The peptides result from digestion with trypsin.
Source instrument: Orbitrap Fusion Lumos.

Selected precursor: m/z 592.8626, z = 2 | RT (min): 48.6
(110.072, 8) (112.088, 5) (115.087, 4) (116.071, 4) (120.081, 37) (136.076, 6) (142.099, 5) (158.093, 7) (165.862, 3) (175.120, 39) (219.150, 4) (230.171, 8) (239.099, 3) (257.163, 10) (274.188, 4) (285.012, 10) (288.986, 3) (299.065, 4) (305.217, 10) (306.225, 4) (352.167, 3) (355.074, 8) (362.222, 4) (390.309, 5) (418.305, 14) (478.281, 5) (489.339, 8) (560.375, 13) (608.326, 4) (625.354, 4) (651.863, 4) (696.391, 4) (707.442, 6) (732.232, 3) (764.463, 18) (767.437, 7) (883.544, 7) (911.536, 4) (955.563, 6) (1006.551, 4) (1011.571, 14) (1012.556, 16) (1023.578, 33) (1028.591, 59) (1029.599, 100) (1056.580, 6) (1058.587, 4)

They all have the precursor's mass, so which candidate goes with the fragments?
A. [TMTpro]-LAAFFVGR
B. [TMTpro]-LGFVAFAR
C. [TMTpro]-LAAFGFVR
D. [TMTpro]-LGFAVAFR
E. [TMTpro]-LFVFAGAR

C, i.e. [TMTpro]-LAAFGFVR. The b and y ion matches total 8 for A, 2 for B, 11 for C, 2 for D and 2 for E.

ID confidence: 99%
Annotation: imm(R-NH3) at 112.088, imm(F) at 120.081, y1-NH3 at 158.093, y1 at 175.120, y2-NH3 at 257.163, y2 at 274.188, intact tag at 305.217, int. FGF at 352.167, a1 at 390.309, b1 at 418.305, y4 at 478.281, b2 at 489.339, b3 at 560.375, y5-NH3 at 608.326, y5 at 625.354, y6 at 696.391, b4 at 707.442, b5 at 764.463, a6 at 883.544, b6 at 911.536